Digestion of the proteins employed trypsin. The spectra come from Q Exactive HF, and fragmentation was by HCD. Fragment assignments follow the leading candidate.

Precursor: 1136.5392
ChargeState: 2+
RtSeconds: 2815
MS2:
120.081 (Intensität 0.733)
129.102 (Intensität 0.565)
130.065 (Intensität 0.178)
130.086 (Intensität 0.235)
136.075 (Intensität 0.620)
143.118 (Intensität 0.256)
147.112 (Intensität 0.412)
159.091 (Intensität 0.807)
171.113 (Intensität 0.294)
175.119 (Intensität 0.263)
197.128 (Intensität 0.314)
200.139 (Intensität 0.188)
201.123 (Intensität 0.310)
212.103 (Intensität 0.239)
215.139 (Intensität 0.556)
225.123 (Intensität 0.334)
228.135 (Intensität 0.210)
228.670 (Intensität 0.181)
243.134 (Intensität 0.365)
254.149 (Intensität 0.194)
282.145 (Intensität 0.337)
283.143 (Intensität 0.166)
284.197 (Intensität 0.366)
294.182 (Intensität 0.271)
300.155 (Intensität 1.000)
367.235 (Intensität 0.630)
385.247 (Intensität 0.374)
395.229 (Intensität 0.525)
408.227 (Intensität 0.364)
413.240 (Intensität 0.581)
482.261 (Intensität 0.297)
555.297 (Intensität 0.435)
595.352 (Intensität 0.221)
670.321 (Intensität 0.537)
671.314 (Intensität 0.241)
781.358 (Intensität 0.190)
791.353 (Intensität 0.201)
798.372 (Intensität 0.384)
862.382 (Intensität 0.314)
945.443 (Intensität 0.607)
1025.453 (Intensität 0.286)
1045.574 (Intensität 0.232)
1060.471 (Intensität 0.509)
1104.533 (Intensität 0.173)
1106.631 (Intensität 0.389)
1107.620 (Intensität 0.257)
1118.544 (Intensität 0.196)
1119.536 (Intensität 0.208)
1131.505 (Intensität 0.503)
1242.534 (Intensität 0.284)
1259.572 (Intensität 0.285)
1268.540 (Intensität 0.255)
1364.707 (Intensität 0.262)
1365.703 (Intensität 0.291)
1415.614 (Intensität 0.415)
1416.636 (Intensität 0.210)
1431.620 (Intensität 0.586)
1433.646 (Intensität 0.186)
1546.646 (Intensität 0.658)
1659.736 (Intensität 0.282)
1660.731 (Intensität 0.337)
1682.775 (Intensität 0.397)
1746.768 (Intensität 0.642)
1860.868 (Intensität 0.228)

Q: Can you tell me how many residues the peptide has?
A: 20 residues.

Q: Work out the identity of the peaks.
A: {"y1 +K": 147.112, "y2 +F": 294.182, "y3 +N": 408.227, "y4 +F": 555.297, "y5 +D": 670.321, "y6 +Q": 798.372, "y7 +F": 945.443, "y8 +D": 1060.471, "y9 +A": 1131.505, "y10 +Q": 1259.572, "y12 +GD": 1431.620, "y13 +D": 1546.646, "y14 +L": 1659.736, "y15 +S": 1746.768, "b2 +EI": 243.134, "b3 +G": 300.155, "b4 +L": 413.240, "y1-H2O": 129.102, "y1-NH3": 130.086, "y6-NH3": 781.358, "y10-NH3": 1242.534, "b2-H2O": 225.123, "b3-H2O": 282.145, "b4-H2O": 395.229, "b6-H2O": 595.352, "a2": 215.139, "a4": 385.247, "int IG-CO": 143.118, "int IG": 171.113, "int LS": 201.123, "int IGL": 284.197, "imm. F": 120.081, "y14 iso1": 1660.731}

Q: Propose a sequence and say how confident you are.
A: EIGLLSLDGDQADFQDFNFK, probability 99%

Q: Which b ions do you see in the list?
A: b2, b3 and b4.

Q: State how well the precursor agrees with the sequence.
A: By calculation the m/z is 1136.5420, which means an error of -2.5 ppm.

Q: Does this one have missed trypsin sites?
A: It has none.